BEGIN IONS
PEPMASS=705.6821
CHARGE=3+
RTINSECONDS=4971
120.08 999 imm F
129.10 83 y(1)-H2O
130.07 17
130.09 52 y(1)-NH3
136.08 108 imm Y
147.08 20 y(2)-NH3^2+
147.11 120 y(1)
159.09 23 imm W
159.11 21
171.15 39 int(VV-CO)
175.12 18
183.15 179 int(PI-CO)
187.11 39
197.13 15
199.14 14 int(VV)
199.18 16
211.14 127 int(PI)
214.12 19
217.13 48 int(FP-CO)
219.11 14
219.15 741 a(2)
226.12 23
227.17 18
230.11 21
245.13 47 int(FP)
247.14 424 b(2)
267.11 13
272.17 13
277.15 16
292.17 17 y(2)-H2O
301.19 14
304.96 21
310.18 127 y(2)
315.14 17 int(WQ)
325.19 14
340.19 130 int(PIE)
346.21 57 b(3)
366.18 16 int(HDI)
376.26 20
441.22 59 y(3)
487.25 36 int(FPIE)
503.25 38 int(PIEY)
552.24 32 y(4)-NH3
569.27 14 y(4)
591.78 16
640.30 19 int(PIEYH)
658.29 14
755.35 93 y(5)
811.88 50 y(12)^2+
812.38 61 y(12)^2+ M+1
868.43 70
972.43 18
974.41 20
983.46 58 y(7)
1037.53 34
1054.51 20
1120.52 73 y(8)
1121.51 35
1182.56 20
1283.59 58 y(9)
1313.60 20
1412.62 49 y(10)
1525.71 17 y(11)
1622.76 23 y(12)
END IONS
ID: FVVFPIEYHDIWQMYK - 99%
Formula: C105H143N21O24S
Theoretical neutral mass: 2114.0336 Da
Error: -4.3 ppm
Explained intensity: 87%
Cleavages seen: 13 of 15
Protein's organism: Mus musculus

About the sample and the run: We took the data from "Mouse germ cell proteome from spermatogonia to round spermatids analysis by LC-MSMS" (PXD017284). organism=Mus musculus. The sample: material: male germ cells; fraction: fraction 5. The protein sample was treated with trypsin for digestion. Fragmentation: HCD; instrument: Q Exactive HF.